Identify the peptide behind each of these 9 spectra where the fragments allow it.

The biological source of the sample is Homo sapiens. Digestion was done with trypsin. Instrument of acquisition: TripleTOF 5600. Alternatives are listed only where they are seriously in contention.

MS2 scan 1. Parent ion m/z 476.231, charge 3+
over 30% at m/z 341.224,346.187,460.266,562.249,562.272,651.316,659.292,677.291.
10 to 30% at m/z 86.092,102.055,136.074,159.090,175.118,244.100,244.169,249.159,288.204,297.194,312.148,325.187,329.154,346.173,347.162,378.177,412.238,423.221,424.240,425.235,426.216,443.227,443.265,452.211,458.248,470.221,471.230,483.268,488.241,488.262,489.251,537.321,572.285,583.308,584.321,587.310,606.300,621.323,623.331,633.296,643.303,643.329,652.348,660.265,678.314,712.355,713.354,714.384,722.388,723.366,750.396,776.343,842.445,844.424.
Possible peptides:
1) GPGLYYVDSEGNR	99%
Elemental formula: C62H91N17O22
Intensity explained: 37%
Backbone bonds with an ion: 7 of 12
Precursor neutral mass: 1425.671 Da
Stretches of unproven order: G1-L4, S9-E10, G11-N12
Annotated peaks: {"imm E": 102.055, "imm Y": 136.074, "y1": 175.118, "a4": 297.194, "b4": 325.187, "y3-NH3": 329.154, "y3": 346.187, "y8²⁺": 470.221, "b5": 488.241, "y5": 562.249, "b6-H2O": 633.296, "b6": 651.316, "y6-NH3": 660.265, "y6": 677.291, "a7": 722.388, "b7": 750.396, "y7": 776.343}

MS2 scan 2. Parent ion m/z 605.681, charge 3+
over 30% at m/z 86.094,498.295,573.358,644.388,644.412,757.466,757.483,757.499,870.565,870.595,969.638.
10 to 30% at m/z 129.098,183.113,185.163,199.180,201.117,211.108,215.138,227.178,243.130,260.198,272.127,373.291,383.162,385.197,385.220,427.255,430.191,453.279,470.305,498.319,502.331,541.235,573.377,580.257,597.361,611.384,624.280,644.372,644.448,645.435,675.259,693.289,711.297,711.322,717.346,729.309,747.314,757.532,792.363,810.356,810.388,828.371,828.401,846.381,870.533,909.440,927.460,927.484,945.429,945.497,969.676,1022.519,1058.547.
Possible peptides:
1) EVGDGTTSVVIIAAELLK	90%
Elemental formula: C80H139N19O28
Intensity explained: 33%
Backbone bonds with an ion: 8 of 17
Precursor neutral mass: 1814.021 Da
Stretches of unproven order: E1-S8, E15-L16, L17-K18
Annotated peaks: {"imm L/I": 86.094, "b2-H2O": 211.108, "y2": 260.198, "b4-H2O": 383.162, "internal AELL": 427.255, "y4": 502.331, "b6-H2O": 541.235, "y5": 573.358, "y6": 644.388, "b8-H2O": 729.309, "b8": 747.314, "y7": 757.483, "b9-H2O": 828.371, "b9": 846.381, "y8": 870.565, "b10-H2O": 927.460, "y9": 969.638, "b11": 1058.547}

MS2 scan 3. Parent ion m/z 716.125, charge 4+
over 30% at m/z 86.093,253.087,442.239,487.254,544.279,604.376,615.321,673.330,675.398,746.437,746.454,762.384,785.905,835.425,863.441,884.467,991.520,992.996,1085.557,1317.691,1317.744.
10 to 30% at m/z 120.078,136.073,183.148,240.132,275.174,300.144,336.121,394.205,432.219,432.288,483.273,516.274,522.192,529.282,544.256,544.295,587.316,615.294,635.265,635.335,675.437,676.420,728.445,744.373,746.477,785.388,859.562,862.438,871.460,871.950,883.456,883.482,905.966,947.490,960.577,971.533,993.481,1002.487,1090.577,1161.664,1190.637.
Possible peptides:
1) RDLTEFTQVVQHDTAC(+57.02)TIAATASVVK	90%
Elemental formula: C122H201N35O42S
Intensity explained: 32%
Backbone bonds with an ion: 11 of 25
Precursor neutral mass: 2860.471 Da
Stretches of unproven order: R1-E5, Q8-V9, V10-Q11, H12-D13, T14-C16, T17-I18, T21-A22, S23-K26
Annotated peaks: {"imm F": 120.078, "b7²⁺": 432.219, "y4": 432.288, "y12-H2O²⁺": 587.316, "y6": 604.376, "b5": 615.321, "y7": 675.398, "y8-H2O": 728.445, "b6-H2O": 744.373, "y8": 746.437, "b6": 762.384, "b13²⁺": 785.388, "b15-H2O²⁺": 862.438, "b7": 863.441, "y10": 960.577, "y19-NH3²⁺": 991.520, "b17-NH3²⁺": 993.481, "b9": 1090.577, "b11": 1317.691}

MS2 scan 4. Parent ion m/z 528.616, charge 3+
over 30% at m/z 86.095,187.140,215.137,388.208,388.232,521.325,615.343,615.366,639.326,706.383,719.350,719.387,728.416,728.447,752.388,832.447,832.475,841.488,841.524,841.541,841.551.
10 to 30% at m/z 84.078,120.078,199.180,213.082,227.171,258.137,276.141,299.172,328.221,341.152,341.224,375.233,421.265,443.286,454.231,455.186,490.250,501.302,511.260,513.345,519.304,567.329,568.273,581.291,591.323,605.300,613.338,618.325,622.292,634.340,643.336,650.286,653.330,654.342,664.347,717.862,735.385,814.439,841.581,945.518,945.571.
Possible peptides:
1) IANPDQLLTQDVEK	90%
Elemental formula: C68H114N18O25
Intensity explained: 19%
Backbone bonds with an ion: 6 of 13
Precursor neutral mass: 1582.826 Da
Stretches of unproven order: I1-N3, P4-D5, T9-Q10, D11-K14
Annotated peaks: {"imm L/I": 86.095, "b3": 299.172, "y4": 490.250, "b5": 511.260, "b6-NH3": 622.292, "y11-H2O²⁺": 634.340, "y11²⁺": 643.336, "y6": 719.350, "b7": 752.388, "y7-H2O": 814.439, "y7": 832.447, "y8": 945.518}

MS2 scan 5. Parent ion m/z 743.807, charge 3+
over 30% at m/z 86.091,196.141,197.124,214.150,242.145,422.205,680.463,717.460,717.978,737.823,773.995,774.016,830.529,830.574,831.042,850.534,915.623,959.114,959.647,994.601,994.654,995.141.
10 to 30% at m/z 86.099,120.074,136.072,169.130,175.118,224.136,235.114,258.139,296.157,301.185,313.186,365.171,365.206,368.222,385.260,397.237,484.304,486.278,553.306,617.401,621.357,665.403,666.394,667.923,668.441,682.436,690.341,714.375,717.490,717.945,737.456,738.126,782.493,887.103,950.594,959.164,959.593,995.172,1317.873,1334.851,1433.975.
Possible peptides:
1) QLASGLLLVTGPLVLNRVPLR	90%
Elemental formula: C102H181N29O26
Intensity explained: 32%
Backbone bonds with an ion: 9 of 20
Precursor neutral mass: 2228.399 Da
Stretches of unproven order: Q1-A3, S4-G5, G11-V18, P19-L20
Annotated peaks: {"imm L/I": 86.099, "y1": 175.118, "b2-H2O": 224.136, "b3-NH3": 296.157, "b3": 313.186, "y3-NH3": 368.222, "y3": 385.260, "b6-NH3": 553.306, "y11²⁺": 617.401, "b7-H2O": 665.403, "b7-NH3": 666.394, "y12²⁺": 667.923, "y13²⁺": 717.460, "y6-NH3": 737.456, "precursor-NH3³⁺": 738.126, "y14²⁺": 773.995, "y15²⁺": 830.529, "y7-NH3": 850.534, "y16²⁺": 887.103, "y18-NH3²⁺": 950.594, "y18²⁺": 959.114, "y12": 1334.851}

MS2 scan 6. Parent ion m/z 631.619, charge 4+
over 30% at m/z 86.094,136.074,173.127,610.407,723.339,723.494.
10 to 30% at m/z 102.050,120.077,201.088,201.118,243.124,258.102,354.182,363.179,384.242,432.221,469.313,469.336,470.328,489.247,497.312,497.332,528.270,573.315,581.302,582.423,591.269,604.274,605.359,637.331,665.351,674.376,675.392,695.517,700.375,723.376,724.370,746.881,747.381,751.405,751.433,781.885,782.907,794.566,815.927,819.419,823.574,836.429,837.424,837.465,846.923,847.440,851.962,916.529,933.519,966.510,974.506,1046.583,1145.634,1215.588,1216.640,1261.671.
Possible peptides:
1) RLNIIIVAEGAIDTQNKPITSEK	90%
Elemental formula: C110H191N31O36
Intensity explained: 27%
Backbone bonds with an ion: 8 of 22
Precursor neutral mass: 2522.447 Da
Stretches of unproven order: R1-N3, V7-A8, G10-D13, T14-K17, P18-K23
Annotated peaks: {"imm L/I": 86.094, "b3": 384.242, "b4": 497.332, "internal PITSE": 528.270, "y10²⁺": 573.315, "b5": 610.407, "y6": 674.376, "b6": 723.494, "y14²⁺": 751.405, "y15²⁺": 815.927, "b17-H2O²⁺": 916.529, "y10": 1145.634}

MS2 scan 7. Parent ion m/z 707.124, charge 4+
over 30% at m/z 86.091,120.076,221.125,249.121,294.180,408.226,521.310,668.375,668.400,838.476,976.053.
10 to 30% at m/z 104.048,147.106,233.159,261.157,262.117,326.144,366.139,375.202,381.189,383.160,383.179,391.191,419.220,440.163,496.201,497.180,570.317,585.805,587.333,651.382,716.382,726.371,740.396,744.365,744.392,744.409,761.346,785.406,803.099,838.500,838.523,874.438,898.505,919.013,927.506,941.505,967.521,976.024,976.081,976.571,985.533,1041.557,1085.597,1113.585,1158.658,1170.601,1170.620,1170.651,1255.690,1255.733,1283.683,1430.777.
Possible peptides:
1) TFIGPGGNMPGYLRPETAQGIFLNFK	90%
Elemental formula: C131H197N33O35S
Intensity explained: 41%
Backbone bonds with an ion: 9 of 25
Precursor neutral mass: 2824.467 Da
Stretches of unproven order: T1-F2, I3-N8, G11-Q19, G20-I21, F25-K26
Annotated peaks: {"a2": 221.125, "b2": 249.121, "y4²⁺": 261.157, "y2": 294.180, "internal PGGN": 326.144, "internal FLN": 375.202, "y3-NH3": 391.191, "y3": 408.226, "y4": 521.310, "internal PGYLR": 587.333, "y5": 668.375, "b8-H2O": 726.371, "b8": 744.365, "y7": 838.476, "y16²⁺": 927.506, "y17-NH3²⁺": 967.521, "y17²⁺": 976.024, "y18²⁺": 1041.557}

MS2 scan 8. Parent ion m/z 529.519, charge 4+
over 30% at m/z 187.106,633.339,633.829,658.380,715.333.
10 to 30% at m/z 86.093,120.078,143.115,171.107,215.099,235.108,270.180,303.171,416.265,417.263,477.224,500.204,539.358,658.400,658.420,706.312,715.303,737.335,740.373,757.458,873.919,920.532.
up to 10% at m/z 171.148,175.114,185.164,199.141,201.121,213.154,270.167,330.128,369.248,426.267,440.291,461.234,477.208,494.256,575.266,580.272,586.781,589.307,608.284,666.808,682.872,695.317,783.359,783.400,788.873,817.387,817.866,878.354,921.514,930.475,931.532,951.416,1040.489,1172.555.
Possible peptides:
1) GLVVLGFPC(+57.02)NQFGHQENAK	90%
Elemental formula: C94H143N27O27S
Intensity explained: 16%
Backbone bonds with an ion: 7 of 18
Precursor neutral mass: 2114.047 Da
Stretches of unproven order: G1-V3, L5-G6, P8-C9, N10-F12, G13-Q15, E16-K19
Annotated peaks: {"a2": 143.115, "y2-NH3": 201.121, "b3": 270.180, "b4": 369.248, "y4": 461.234, "y12³⁺": 477.208, "b6": 539.358, "y10²⁺": 586.781, "y12-H2O²⁺": 706.312, "y7": 783.359, "y15²⁺": 873.919, "y9-H2O": 1040.489, "y10": 1172.555}

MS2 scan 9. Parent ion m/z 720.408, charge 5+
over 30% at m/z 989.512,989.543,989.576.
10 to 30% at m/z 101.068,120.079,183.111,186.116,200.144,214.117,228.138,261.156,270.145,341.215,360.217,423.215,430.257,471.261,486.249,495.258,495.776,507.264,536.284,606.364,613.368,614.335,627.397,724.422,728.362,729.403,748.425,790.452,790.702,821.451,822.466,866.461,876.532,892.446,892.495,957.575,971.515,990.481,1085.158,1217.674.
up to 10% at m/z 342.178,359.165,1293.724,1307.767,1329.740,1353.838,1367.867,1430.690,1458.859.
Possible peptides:
1) NVQVFLISGGFRSIVEHVASKLNIPATNVFANR	60%
Precursor neutral mass: 3597.004 Da
Annotated peaks: {"imm F": 120.079, "b2": 214.117, "internal PAT": 270.145, "internal LNI": 341.215, "b3": 342.178, "y9-H2O²⁺": 486.249, "y9²⁺": 495.258, "y4": 507.264, "y13²⁺": 729.403, "y8": 892.446, "y9-H2O": 971.515, "y9": 989.512, "y12": 1329.740}